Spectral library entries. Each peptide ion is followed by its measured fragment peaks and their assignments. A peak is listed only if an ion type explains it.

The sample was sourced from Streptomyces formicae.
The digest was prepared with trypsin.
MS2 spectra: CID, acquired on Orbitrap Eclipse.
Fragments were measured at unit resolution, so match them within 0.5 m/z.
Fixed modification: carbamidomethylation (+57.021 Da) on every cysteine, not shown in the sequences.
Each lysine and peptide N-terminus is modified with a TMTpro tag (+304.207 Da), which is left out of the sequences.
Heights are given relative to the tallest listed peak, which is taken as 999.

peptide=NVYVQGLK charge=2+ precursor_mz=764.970
391.29 81 a1
419.19 564 b1
420.18 49 b1 M+1
451.29 747 y1
490.34 164 a2
518.30 557 b2
564.35 230 y2
621.41 902 y3
653.30 79 a3
681.36 999 b3
732.38 300 y4-17
749.49 614 y4
750.29 53 y4 M+1
752.42 110 a4
756.23 902 precursor-18^2
780.49 633 b4
781.68 65 b4 M+1
848.52 533 y5
908.52 674 b5
909.47 83 b5 M+1
965.39 183 b6
1011.58 960 y6
1012.57 190 y6 M+1
1050.61 98 a7
1078.64 883 b7
1079.47 103 b7 M+1
1110.66 372 y7
Chance of being right: 99%